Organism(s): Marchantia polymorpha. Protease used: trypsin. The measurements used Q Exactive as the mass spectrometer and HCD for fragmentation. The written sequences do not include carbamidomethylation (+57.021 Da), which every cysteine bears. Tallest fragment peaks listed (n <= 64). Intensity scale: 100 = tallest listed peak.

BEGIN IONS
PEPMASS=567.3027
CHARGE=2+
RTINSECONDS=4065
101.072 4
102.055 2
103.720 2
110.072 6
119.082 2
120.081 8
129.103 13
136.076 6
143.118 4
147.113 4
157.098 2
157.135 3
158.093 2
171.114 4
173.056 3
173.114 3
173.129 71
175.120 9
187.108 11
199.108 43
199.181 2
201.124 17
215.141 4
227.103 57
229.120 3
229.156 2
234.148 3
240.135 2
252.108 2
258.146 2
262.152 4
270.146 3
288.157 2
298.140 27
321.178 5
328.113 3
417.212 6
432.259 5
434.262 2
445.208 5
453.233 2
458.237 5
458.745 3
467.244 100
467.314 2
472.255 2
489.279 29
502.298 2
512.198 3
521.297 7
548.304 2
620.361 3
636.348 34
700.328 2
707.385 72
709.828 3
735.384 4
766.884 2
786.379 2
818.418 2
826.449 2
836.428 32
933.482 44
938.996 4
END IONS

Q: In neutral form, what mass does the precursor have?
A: 1132.591 Da, i.e. (m/z − 1.00728) × 2.

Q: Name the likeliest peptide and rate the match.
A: SLPEAFGGLSR
Match probability: 0.99

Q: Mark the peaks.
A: 102.055 -> imm E, 120.081 -> imm F, 143.118 -> int GL-28, 158.093 -> y(1)-17, 171.114 -> int GL, 173.129 -> a(2), 175.120 -> y(1), 199.108 -> int PE-28, 201.124 -> b(2), 227.103 -> int PE, 262.152 -> y(2), 298.140 -> int PEA, 432.259 -> y(4), 445.208 -> int PEAF, 458.237 -> y(9)-18^2+, 467.244 -> y(9)^2+, 472.255 -> y(5)-17, 489.279 -> y(5), 636.348 -> y(6), 707.385 -> y(7), 818.418 -> y(8)-18, 836.428 -> y(8), 933.482 -> y(9)
Probably mixed in: EKHNFLHPSPDDLDVSLSSK (4+, m/z 567.03): 147.113 -> y(1), 234.148 -> y(2), 258.146 -> b(2), 321.178 -> y(3), 434.262 -> y(4), 521.297 -> y(5), 620.361 -> y(6)